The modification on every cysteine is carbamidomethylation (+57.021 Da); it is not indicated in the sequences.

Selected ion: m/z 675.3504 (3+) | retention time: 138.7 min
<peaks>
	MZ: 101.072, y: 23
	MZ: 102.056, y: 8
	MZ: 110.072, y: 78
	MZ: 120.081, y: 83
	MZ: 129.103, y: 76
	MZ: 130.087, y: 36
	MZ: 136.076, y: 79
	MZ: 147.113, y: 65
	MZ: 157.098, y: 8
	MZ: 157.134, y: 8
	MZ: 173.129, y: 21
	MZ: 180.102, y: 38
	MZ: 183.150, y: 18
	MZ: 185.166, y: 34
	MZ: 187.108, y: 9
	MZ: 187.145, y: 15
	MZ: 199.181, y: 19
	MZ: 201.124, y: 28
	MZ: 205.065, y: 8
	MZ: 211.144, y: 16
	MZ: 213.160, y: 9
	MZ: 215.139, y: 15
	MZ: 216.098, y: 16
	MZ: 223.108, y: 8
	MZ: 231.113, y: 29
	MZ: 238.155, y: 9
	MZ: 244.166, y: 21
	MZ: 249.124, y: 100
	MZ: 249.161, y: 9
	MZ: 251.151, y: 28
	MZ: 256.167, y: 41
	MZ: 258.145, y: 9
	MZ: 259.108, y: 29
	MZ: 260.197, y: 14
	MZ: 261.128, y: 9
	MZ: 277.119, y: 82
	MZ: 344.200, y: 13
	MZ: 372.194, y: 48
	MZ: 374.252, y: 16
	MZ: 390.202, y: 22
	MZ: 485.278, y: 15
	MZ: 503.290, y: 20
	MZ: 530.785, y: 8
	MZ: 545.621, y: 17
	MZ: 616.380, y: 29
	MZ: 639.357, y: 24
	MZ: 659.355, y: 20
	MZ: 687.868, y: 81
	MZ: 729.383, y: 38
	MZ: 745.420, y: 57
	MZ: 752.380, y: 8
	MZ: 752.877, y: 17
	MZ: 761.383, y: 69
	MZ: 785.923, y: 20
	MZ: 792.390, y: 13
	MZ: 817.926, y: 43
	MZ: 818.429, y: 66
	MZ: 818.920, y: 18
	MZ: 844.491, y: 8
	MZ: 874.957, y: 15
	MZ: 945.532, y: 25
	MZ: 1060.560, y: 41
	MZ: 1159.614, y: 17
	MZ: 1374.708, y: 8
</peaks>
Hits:
  EFILM[+15.9949]GGTVDTVELERAK 0.99
Mods: oxidation on M5 | Calculated monoisotopic mass: 2023.0296 Da | Organism: Homo sapiens | Residues the ladder does not order: E1-F2, G7-V9, L14-E15, R16-A17
Interpreted peaks:
y1: 147.113
y3: 374.252
y5: 616.380
y6: 745.420
y7: 844.491
y8: 945.532
y9: 1060.560
y9(2+): 530.785
y12(2+): 659.355
y13: 1374.708
y13(2+): 687.868
y14(2+): 761.383
y15(2+): 817.926
y15(3+): 545.621
b2: 277.119
b3: 390.202
b4: 503.290
y1-H2O: 129.103
y1-NH3: 130.087
y2-NH3: 201.124
y14-CH4SO(2+): 729.383
y14-H2O(2+): 752.380
y14-NH3(2+): 752.877
y15-CH4SO(2+): 785.923
b2-H2O: 259.108
b3-H2O: 372.194
b4-H2O: 485.278
a1: 102.056
a2: 249.124
M[+15.9949]G internal: 205.065
GGT internal: 216.098
GTV internal: 258.145
LM[+15.9949] internal: 261.128
F immonium: 120.081
y15(2+) iso1: 818.429

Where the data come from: The analysed material came from Homo sapiens. Sample conditions: method: Q Exactive, LC-MS/MS. Digestion protease: trypsin. Fragmentation: HCD.